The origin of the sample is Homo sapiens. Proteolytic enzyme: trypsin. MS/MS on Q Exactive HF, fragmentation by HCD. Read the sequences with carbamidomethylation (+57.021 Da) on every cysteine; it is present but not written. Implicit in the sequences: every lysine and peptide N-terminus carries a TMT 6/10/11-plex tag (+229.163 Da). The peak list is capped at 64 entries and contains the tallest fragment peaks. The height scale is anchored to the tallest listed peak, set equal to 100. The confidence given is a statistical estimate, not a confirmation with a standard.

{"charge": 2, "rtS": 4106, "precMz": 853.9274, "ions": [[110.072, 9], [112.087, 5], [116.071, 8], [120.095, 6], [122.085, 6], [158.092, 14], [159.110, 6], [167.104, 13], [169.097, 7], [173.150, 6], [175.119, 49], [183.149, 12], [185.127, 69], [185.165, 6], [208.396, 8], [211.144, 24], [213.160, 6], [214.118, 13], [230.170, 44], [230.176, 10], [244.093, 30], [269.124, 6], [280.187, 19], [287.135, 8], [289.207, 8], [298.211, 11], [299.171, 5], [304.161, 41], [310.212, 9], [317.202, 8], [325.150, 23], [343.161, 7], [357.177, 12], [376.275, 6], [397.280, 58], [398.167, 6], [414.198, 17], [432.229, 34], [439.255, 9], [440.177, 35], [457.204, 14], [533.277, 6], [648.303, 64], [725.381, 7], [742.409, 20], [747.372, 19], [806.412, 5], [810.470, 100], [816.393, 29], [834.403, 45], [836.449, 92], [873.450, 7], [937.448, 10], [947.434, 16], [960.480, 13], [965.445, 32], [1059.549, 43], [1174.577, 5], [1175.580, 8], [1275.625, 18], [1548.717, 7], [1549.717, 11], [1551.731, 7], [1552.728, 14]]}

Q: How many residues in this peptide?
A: Peptide length = 13 residues.

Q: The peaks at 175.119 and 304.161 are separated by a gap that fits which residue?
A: The two peaks differ by 129.042; this matches glutamate (E), residue mass 129.043.

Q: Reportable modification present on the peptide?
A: None.

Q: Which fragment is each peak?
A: y1 (175.119) | y2 (304.161) | y6 (742.409) | y7 (873.450) | y8 (960.480) | y9 (1059.549) | y10 (1174.577) | y11 (1275.625) | b1 (317.202) | b2 (432.229) | b3 (533.277) | b4 (648.303) | b5 (747.372) | b6 (834.403) | b7 (965.445) | b9 (1175.580) | y1-NH3 (158.092) | y2-NH3 (287.135) | y6-NH3 (725.381) | b6-H2O (816.393) | b7-H2O (947.434) | a1 (289.207) | a6 (806.412) | a7 (937.448) | int PLV (310.212) | int PLVE (439.255) | immonium R-NH3 (112.087) | intact tag (230.170)

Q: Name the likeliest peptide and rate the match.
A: SDTDVSMPLVEER (very high, 99%)

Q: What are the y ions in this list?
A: y1, y2, y6, y7, y8, y9, y10 and y11.

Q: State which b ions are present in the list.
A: b1, b2, b3, b4, b5, b6, b7 and b9.

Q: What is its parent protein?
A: Queuosine 5'-phosphate N-glycosylase/hydrolase (QNG1, Q5T6V5), residues 136 to 148.

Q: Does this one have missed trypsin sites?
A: Missed sites: 0.